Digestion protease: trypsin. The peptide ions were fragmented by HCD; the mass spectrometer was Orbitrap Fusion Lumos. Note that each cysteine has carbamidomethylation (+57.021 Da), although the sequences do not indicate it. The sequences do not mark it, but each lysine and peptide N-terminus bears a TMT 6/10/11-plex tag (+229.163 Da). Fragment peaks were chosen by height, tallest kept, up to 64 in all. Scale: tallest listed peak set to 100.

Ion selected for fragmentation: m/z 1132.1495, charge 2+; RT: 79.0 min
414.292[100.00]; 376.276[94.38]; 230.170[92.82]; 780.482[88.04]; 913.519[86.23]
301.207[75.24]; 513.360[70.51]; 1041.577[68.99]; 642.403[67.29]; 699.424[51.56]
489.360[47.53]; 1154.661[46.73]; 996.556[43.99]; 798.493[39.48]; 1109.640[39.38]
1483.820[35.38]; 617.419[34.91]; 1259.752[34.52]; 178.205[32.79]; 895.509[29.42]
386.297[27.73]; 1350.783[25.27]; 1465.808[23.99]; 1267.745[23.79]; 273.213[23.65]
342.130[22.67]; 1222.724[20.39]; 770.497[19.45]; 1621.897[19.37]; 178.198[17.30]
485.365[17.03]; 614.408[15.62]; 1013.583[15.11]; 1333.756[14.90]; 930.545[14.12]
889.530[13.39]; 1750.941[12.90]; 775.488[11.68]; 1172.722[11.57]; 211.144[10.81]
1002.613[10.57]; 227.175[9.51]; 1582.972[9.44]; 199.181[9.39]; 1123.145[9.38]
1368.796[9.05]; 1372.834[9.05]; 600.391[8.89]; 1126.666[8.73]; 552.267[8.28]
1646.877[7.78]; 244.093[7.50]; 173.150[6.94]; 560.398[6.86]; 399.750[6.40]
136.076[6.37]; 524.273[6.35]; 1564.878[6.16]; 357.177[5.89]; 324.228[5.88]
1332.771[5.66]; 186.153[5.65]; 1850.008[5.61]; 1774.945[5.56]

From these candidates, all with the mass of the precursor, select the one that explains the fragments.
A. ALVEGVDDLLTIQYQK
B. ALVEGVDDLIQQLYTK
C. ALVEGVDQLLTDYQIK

C. b and y ions matched to peaks: 14 for A, 14 for B and 28 for C.

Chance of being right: 0.99
Explained peaks:
136.076: Imm-Y
199.181: LL-CO internal
227.175: LL internal
230.170: tag ion
244.093: DQ internal
273.213: a1
301.207: b1
357.177: DQL internal
376.276: y1
386.297: a2
414.292: b2
485.365: a3
489.360: y2
513.360: b3
600.391: y3-NH3
614.408: a4
617.419: y3
642.403: b4
699.424: b5
770.497: a6
780.482: y4
798.493: b6
895.509: y5
913.519: b7
996.556: y6
1013.583: a8
1041.577: b8
1109.640: y7
1123.145: parent-H2O++
1126.666: a9
1154.661: b9
1222.724: y8
1267.745: b10
1332.771: y9-H2O
1333.756: y9-NH3
1350.783: y9
1368.796: b11
1465.808: y10
1483.820: b12
1564.878: y11
1621.897: y12
1646.877: b13
1750.941: y13
1774.945: b14
1850.008: y14